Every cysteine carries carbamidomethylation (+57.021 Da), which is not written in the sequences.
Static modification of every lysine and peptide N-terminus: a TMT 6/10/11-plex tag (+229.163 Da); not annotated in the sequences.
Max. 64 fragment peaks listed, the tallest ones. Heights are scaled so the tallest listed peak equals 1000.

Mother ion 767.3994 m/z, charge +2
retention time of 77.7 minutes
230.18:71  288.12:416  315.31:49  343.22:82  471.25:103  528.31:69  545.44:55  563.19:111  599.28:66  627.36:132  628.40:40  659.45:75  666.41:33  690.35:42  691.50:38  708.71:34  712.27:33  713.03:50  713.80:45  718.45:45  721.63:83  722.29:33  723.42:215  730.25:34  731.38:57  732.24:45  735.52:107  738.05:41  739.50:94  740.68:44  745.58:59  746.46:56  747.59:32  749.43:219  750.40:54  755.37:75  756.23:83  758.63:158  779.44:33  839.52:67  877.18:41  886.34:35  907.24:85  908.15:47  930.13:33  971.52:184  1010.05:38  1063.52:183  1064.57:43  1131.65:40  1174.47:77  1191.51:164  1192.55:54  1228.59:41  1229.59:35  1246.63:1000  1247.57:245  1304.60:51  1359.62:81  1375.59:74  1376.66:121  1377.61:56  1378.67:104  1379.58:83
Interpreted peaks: 288.12 [y2+ +LR], 563.19 [y4+ +CD], 907.24 [y7+ +QSE], 1063.52 [y9+ +GV], 1191.51 [y10+ +Q], 343.22 [b1+ +L], 471.25 [b2+ +Q], 528.31 [b3+ +G], 627.36 [b4+ +V], 755.37 [b5+ +Q], 971.52 [b7+ +SE], 1131.65 [b8+ +C], 1246.63 [b9+ +D], 1359.62 [b10+ +L], 1174.47 [y10-NH3+], 1228.59 [b9-H2O+], 315.31 [a1+], 599.28 [a4+], 758.63 [prec-H2O++], 628.40 [b4+ 13C], 908.15 [y7+ 13C], 1064.57 [y9+ 13C], 1192.55 [y10+ 13C], 1247.57 [b9+ 13C]
Match: LQGVQSECDLR
Match confidence: 0.99
Could also be: nothing close
Mods: only the fixed ones
Calculated monoisotopic mass: 1532.7820 Da
Share of listed intensity explained: 58%
Bonds covered: 9 of 10
Protein: EMILIN-3 (Emilin3, P59900)
Location: 316-326
Organism: Mus musculus
Residues whose order the peaks leave open: S6-E7

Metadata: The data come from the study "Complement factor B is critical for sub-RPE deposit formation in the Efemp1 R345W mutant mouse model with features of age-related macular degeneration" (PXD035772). The sample analysed here came from Mus musculus. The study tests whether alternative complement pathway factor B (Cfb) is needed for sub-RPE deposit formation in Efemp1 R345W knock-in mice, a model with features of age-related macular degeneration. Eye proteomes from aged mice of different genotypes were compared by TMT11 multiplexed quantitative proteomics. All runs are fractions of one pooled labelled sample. Whole eyes minus lens; reduction, alkylation, ethanol-chloroform precipitation, trypsin digestion, TMT11 labelling, pooled, high-pH reversed-phase fractionation into 12 fractions, SPS-MS3 on Orbitrap Fusion Lumos. Protease: trypsin. Spectra from Orbitrap Fusion Lumos, fragmentation method CID. Fragment masses are of low resolution, good to about 0.5 m/z.